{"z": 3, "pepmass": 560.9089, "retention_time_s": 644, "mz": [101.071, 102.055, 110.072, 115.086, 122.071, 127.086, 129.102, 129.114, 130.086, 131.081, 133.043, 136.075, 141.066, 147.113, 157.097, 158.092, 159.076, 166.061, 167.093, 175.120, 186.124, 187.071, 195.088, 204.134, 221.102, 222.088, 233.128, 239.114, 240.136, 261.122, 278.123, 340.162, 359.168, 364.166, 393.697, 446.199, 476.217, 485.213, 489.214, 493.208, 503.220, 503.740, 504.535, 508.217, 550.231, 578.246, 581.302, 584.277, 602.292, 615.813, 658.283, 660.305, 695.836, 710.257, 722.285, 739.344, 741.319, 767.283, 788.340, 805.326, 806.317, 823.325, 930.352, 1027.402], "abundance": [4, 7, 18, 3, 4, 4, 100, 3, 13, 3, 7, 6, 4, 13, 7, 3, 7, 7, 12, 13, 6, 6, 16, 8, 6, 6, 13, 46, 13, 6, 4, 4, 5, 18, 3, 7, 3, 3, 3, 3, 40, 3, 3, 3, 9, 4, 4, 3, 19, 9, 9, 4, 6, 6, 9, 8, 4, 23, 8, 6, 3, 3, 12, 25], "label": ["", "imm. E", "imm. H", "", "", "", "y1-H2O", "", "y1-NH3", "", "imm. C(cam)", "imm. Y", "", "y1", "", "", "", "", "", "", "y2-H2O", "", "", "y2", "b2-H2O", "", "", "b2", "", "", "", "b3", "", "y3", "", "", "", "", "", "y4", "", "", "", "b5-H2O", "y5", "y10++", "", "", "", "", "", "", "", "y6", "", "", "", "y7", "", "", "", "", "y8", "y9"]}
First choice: THTGEKPYGC(+57.02)GEC(+57.02)GK - firm, 99%
Modifications: carbamidomethylation on C10 and carbamidomethylation on C13 | Chemical formula: C68H105N21O25S2 | Precursor error: +1.0 ppm | Bonds covered: 12 of 14 | Measured neutral mass: 1679.705 Da

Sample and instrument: Sample conditions: run type: standard. Note that fragmentation was by HCD. The peptides are synthetic standards.